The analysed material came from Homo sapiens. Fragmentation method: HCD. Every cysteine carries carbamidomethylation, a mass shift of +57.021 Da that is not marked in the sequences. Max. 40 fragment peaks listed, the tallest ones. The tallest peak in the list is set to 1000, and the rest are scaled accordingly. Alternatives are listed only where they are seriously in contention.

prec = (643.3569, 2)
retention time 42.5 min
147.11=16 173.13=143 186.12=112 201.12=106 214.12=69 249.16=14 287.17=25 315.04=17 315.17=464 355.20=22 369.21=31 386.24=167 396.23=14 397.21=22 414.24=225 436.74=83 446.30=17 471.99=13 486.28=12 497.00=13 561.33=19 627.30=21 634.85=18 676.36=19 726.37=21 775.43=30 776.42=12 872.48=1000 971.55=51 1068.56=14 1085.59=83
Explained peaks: y1 = 147.11, y4 = 446.30, y5 = 561.33, y6 = 676.36, y7 = 775.43, y8 = 872.48, y8(2+) = 436.74, y9 = 971.55, y9(2+) = 486.28, y10 = 1085.59, b2 = 201.12, b3 = 315.17, b4 = 414.24, y10-17 = 1068.56, b4-18 = 396.23, b4-17 = 397.21, a2 = 173.13, a3 = 287.17, a4 = 386.24, parent-17(2+) = 634.85, internal NV-28 = 186.12, internal NV = 214.12, internal PVDDSL = 627.30
Peptide matches:
#1 SLNVPVDDSLVK - 99%
Modified residues: none; Monoisotopic mass: 1284.6925 Da; Share of listed intensity explained: 95%; Cleavages seen: 8 of 11; Observed mass: 1284.699 Da; Order not shown by the fragments: S1-L2, S9-V11